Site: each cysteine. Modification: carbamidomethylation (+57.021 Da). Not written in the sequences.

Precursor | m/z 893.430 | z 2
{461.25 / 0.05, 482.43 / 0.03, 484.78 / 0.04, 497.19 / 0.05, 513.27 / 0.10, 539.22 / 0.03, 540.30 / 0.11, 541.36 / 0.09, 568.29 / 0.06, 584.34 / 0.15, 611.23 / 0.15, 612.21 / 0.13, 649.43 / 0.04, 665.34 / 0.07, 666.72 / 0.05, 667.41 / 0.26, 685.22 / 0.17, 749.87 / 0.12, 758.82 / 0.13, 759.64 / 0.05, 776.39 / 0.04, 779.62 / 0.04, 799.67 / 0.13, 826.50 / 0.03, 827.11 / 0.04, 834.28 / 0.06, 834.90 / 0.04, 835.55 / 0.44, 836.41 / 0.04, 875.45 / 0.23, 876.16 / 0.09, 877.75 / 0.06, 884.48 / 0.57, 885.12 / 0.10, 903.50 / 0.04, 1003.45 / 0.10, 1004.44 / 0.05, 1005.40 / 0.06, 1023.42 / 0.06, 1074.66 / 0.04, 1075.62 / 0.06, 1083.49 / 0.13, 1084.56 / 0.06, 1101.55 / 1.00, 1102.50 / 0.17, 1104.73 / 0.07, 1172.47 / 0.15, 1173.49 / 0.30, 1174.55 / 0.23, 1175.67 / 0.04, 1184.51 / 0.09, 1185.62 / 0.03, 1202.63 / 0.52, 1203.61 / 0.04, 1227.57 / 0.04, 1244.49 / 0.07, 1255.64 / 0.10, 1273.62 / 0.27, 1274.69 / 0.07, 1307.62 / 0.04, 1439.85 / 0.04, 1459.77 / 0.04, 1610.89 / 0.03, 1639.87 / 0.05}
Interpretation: VAVGWATPTGT(ph)GFNSLK
Est. probability: 75%
Alternatives: VAVGWATPT(ph)GTGFNSLK (25%)
The doubt is over which residue is modified.
Precursor neutral mass: 1784.845 Da
Ions assigned for the first candidate: 461.25 y4 | 513.27 b5 | 584.34 b6 | 665.34 y6 | 667.41 b7-H2O | 685.22 b7 | 749.87 y14-H2O(2+) | 758.82 y14(2+) | 884.48 prec-H2O(2+) | 903.50 y8 | 1003.45 y10-H3PO4 | 1023.42 b11-H3PO4 | 1083.49 y10-H2O | 1101.55 y10 | 1102.50 y10+i | 1104.73 y11-H3PO4 | 1175.67 y12-H3PO4 | 1184.51 y11-H2O | 1202.63 y11 | 1203.61 y11+i | 1227.57 b13-H3PO4 | 1255.64 y12-H2O | 1273.62 y12 | 1274.69 y12+i | 1307.62 b13-H2O | 1459.77 y13 | 1639.87 b16

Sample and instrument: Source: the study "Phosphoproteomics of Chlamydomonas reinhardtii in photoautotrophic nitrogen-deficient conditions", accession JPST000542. The peptides come from proteins digested with trypsin. Spectra from LTQ Orbitrap. Expect fragment mass errors of up to 0.5 m/z.